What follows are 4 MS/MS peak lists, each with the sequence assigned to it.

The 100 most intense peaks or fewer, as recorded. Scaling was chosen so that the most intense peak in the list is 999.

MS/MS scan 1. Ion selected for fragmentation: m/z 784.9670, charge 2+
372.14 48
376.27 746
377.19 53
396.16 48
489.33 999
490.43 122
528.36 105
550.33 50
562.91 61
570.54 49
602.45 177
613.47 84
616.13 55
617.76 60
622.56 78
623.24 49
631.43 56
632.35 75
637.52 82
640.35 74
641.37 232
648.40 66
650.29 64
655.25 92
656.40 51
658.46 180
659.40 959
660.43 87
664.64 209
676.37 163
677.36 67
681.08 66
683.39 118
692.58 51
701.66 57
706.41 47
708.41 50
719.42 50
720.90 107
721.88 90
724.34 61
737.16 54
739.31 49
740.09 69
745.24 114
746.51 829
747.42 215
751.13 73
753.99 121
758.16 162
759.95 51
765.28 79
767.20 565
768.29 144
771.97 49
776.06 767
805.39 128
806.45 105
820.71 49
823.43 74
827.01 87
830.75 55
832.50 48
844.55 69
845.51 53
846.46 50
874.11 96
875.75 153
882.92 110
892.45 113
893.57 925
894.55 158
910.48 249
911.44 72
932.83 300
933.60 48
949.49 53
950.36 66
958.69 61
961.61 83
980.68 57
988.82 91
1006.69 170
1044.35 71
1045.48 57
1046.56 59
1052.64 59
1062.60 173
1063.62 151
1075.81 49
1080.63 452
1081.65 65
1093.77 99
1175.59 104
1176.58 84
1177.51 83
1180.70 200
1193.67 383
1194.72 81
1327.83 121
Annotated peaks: 376.27 [y1], 489.33 [y2], 602.45 [y3], 659.40 [y4], 746.51 [y5], 893.57 [y6], 1006.69 [y7], 1093.77 [y8], 1180.70 [y9], 1327.83 [y10], 664.64 [y10++], 720.90 [y11++], 676.37 [b6], 823.43 [b7], 910.48 [b8], 1080.63 [b10], 1193.67 [b11], 641.37 [y4-H2O], 372.14 [b3-NH3], 658.46 [b6-H2O], 805.39 [b7-H2O], 892.45 [b8-H2O], 949.49 [b9-H2O], 1062.60 [b10-H2O], 1175.59 [b11-H2O], 648.40 [a6], 776.06 [prec-H2O++], 377.19 [y1 isotope], 490.43 [y2 isotope], 660.43 [y4 isotope], 677.36 [b6 isotope], 747.42 [y5 isotope], 894.55 [y6 isotope], 911.44 [b8 isotope], 1081.65 [b10 isotope], 1176.58 [b11-H2O isotope], 1194.72 [b11 isotope]
Hits:
1. QLFSSLFSGILK(+229.16) | 99%
Error: +1.1 ppm
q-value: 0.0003

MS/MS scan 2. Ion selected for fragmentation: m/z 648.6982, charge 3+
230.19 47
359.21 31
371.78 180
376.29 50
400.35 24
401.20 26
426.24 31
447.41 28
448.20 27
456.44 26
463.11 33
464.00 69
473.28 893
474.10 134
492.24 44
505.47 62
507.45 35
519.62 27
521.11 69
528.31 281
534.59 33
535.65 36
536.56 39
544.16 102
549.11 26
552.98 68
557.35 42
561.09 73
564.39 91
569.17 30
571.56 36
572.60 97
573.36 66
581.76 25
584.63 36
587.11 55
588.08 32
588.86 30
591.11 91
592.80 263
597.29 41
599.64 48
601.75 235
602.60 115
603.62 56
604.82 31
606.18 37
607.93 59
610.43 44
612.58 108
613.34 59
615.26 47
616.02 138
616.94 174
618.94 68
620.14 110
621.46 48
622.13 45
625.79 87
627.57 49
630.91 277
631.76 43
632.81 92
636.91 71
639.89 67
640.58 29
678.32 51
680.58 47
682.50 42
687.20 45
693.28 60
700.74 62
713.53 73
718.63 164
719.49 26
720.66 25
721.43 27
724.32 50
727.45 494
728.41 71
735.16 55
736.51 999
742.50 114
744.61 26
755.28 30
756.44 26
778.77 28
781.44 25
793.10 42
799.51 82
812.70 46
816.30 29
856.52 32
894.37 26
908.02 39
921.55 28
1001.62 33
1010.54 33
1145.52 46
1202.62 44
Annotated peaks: 376.29 [y1], 473.28 [y2], 742.50 [y5], 371.78 [y5++], 799.51 [y6], 856.52 [y7], 572.60 [y10++], 616.02 [y14+++], 1001.62 [b7], 1145.52 [b9], 1202.62 [b10], 601.75 [b10++], 736.51 [b13++], 564.39 [b9-H2O++], 592.80 [b10-H2O++], 727.45 [b13-H2O++], 544.16 [y3 or b3], 474.10 [y2 isotope]
Hits:
1. VSK(+229.16)QEEASGGPTAPK(+229.16) | 99%
Error: -0.1 ppm
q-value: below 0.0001

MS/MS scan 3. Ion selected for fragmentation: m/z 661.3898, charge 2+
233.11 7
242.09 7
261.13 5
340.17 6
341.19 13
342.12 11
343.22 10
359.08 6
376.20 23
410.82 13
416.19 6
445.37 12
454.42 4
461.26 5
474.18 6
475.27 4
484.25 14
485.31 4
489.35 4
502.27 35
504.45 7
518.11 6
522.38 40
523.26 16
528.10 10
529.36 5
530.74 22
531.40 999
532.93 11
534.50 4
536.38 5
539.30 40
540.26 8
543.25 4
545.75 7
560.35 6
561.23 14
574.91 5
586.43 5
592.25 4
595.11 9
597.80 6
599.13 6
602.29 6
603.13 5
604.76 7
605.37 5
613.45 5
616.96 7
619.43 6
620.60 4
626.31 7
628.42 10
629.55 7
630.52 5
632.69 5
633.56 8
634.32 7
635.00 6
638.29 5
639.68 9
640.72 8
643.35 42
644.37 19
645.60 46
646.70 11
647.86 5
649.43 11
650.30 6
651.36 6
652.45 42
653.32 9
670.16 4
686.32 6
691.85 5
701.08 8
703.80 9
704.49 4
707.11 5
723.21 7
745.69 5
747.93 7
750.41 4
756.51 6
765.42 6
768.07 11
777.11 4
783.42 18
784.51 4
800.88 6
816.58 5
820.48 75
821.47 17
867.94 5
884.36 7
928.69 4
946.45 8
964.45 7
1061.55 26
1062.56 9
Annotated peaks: 376.20 [y1], 539.30 [y2], 820.48 [y5], 1061.55 [y8], 531.40 [y8++], 502.27 [b5], 540.26 [y2 isotope], 821.47 [y5 isotope], 1062.56 [y8 isotope]
Hits:
1. LFPGSPAIYK(+229.16) | 99%
Error: +0.4 ppm
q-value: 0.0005

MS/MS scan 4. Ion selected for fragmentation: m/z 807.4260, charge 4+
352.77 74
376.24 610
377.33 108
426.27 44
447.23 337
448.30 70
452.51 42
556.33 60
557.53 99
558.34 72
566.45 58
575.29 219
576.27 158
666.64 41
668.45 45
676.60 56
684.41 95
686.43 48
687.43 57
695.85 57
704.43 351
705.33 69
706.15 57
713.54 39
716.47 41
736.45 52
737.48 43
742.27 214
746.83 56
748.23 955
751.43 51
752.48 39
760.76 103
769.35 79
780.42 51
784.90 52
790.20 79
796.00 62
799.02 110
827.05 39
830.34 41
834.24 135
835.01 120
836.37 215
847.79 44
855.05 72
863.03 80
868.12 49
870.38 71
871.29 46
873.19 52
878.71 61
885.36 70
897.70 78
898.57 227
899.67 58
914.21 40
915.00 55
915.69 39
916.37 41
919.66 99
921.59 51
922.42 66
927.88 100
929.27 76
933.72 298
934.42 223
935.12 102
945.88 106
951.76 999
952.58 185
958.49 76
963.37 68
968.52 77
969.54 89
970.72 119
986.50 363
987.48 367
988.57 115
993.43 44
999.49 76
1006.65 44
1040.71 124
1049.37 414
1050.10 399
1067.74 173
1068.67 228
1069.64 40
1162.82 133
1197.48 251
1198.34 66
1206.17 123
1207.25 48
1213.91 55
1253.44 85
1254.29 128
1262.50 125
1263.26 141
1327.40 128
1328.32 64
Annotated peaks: 376.24 [y1], 447.23 [y2], 575.29 [y3], 704.43 [y4], 426.27 [b4], 986.50 [b10], 919.66 [b17++], 1049.37 [b20++], 1262.50 [b24++], 968.52 [b10-H2O], 377.33 [y1 isotope], 448.30 [y2 isotope], 705.33 [y4 isotope]
Hits:
1. IQIASESSGIPERPC(+57.02)VLTGTPESIEQAK(+229.16) | 99%
Error: -0.2 ppm
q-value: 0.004

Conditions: Sample organism: Homo sapiens. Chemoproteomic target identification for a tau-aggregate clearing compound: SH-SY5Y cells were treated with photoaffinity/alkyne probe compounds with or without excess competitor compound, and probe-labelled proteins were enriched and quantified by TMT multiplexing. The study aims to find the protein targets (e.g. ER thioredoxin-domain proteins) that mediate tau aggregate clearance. Sample details: strain: SH-SY5Y; material: cell lysate; extract: streptavidin enrichment of probe-labelled proteins. Proteolysis: trypsin. The mass spectrometer used was Orbitrap Fusion Lumos, with CID as the fragmentation method. Expect fragment mass errors of up to 0.5 m/z.